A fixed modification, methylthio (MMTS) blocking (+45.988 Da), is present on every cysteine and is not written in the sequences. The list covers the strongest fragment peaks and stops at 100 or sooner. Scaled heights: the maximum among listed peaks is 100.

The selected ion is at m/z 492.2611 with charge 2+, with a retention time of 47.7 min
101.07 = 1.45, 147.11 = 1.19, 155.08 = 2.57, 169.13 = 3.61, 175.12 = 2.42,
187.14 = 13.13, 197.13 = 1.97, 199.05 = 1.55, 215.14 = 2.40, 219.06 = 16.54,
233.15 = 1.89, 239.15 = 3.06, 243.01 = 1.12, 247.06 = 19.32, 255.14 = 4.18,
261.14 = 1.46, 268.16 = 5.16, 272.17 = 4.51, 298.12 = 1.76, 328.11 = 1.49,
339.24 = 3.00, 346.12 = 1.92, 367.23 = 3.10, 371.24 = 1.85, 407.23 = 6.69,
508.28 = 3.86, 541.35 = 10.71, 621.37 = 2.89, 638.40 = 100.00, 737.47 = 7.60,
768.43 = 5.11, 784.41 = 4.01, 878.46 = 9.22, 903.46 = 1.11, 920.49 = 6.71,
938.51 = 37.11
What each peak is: 175.12 (y1); 272.17 (y2); 371.24 (y3); 541.35 (y5); 638.40 (y6); 737.47 (y7); 247.06 (b2); 346.12 (b3); 255.14 (y2-NH3); 621.37 (y6-NH3); 328.11 (b3-H2O); 219.06 (a2); 155.08 (int. PG); 169.13 (int. PV-CO); 197.13 (int. PV); 268.16 (int. PGL); 367.23 (int. VPGL)
Suggested sequence: CPVPGLVPR (confidence 0.99)
Theoretical neutral mass: 982.5092 Da
Explained intensity: 64%
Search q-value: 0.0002
Residues whose order the peaks leave open: C1-P2, G5-L6

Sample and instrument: The sample is from Acipenser baerii. Egg proteins extracted in urea/CHAPS lysis buffer; FASP digestion with TCEP/MMTS and trypsin; Evosep One 88 min gradient on C18 AQ column; Orbitrap Exploris 480 data-dependent acquisition, top 40, HCD NCE 30%. The protease used was trypsin. Which instrument? Orbitrap Exploris 480.